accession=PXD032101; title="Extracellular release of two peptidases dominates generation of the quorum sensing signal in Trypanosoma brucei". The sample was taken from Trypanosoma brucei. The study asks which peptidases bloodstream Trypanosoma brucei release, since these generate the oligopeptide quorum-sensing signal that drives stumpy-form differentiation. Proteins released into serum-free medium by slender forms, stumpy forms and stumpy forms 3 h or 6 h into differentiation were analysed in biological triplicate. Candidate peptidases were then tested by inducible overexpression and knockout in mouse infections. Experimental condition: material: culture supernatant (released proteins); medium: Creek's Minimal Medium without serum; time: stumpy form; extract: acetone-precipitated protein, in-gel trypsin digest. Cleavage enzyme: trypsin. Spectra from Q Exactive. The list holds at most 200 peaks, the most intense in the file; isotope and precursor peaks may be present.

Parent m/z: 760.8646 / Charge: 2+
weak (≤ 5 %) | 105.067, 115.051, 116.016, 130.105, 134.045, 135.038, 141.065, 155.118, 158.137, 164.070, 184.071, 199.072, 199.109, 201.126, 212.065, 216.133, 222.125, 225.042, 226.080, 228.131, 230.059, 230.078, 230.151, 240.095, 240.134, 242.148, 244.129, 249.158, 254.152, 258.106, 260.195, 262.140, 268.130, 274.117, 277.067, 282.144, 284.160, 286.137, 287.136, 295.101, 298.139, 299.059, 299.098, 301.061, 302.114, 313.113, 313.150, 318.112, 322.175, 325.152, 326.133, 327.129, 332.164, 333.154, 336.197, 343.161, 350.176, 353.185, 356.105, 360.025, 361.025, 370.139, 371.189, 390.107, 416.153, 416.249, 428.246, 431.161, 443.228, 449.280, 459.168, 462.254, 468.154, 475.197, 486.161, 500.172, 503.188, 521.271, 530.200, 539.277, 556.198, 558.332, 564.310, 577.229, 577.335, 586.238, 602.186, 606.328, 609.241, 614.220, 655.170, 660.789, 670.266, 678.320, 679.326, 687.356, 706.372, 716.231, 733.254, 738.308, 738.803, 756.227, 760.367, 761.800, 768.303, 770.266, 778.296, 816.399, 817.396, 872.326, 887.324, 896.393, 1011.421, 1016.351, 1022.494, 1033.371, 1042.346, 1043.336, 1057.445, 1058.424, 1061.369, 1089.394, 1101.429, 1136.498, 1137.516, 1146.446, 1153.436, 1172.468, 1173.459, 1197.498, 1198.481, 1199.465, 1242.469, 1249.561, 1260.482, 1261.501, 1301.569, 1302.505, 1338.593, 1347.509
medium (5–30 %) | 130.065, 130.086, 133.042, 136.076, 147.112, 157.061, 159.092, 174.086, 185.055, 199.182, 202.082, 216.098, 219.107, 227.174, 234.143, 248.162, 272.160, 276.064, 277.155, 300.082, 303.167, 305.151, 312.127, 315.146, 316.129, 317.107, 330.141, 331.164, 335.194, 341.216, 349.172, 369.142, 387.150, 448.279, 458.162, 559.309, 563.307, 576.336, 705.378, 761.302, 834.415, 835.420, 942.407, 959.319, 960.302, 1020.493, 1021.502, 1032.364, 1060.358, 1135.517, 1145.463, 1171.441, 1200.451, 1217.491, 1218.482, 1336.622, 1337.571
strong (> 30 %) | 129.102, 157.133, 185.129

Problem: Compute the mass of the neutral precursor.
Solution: Result 1519.715 Da; calc: (m/z − 1.00728) × 2.

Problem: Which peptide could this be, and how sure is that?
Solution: AISNDWEEQLSTK
Match confidence: 0.99

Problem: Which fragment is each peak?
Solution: y1+ = 147.11, y2+ = 248.16, y3+ = 335.19, y4+ = 448.28, y5+ = 576.34, y6+ = 705.38, y7+ = 834.42, y8+ = 1020.49, y9+ = 1135.52, y10+ = 1249.56, y11+ = 1336.62, b2+ = 185.13, b3+ = 272.16, y1-H2O+ = 129.10, y1-NH3+ = 130.09, y2-H2O+ = 230.15, y5-H2O+ = 558.33, y5-NH3+ = 559.31, y6-H2O+ = 687.36, y7-H2O+ = 816.40, b3-H2O+ = 254.15, a2+ = 157.13, int. SND-H2O = 299.10, int. SND = 317.11, int. EEQ-H2O = 369.14, int. EEQ = 387.15, int. SNDW = 503.19, imm W = 159.09, y1-H2O+ 13C = 130.11, a2+ 13C = 158.14, int. SND 13C = 318.11, y3+ 13C = 336.20, y4+ 13C = 449.28, y5+ 13C = 577.34, y7-H2O+ 13C = 817.40, y7+ 13C = 835.42, y8+ 13C = 1021.50

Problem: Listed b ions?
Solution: b2 and b3.